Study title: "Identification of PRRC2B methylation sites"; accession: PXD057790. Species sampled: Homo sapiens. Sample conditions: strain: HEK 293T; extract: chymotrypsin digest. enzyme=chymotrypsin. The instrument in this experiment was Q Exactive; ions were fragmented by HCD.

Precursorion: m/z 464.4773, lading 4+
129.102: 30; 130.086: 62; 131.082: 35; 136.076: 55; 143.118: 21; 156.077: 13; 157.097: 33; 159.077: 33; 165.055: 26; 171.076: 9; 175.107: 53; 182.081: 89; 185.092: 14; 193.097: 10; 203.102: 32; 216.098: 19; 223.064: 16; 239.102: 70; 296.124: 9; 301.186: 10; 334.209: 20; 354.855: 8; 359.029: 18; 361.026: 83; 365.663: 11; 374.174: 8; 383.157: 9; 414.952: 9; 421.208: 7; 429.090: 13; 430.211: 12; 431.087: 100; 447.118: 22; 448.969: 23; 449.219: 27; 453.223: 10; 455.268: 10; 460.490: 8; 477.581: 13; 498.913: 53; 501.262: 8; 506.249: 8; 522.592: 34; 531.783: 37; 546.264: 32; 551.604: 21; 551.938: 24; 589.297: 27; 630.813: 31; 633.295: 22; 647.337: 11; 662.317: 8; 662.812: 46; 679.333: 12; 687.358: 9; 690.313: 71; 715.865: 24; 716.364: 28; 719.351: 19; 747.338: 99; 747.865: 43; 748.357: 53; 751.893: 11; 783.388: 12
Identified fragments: [(156.077, "y1"), (334.209, "y5 2+"), (531.783, "y8 2+"), (354.855, "y8 3+"), (589.297, "y9 2+"), (662.812, "y10 2+"), (719.351, "y11 2+"), (747.865, "y12 2+"), (498.913, "y12 3+"), (783.388, "y13 2+"), (522.592, "y13 3+"), (551.604, "y14 3+"), (203.102, "b2"), (630.813, "y10-CH4SO 2+"), (687.358, "y11-CH4SO 2+"), (715.865, "y12-CH4SO 2+"), (185.092, "b2-H2O"), (175.107, "a2"), (216.098, "int(SAG)"), (551.938, "y14 3+ isotope"), (716.364, "y12-CH4SO 2+ isotope")]
Candidate: TTSAGIM(ox)DHEEARRKH [confident, 99%]
Bond coverage: 9 of 15; Organism: Homo sapiens; Precursor neutral mass: 1853.880 Da; Peptide ends: one end was not made by the enzyme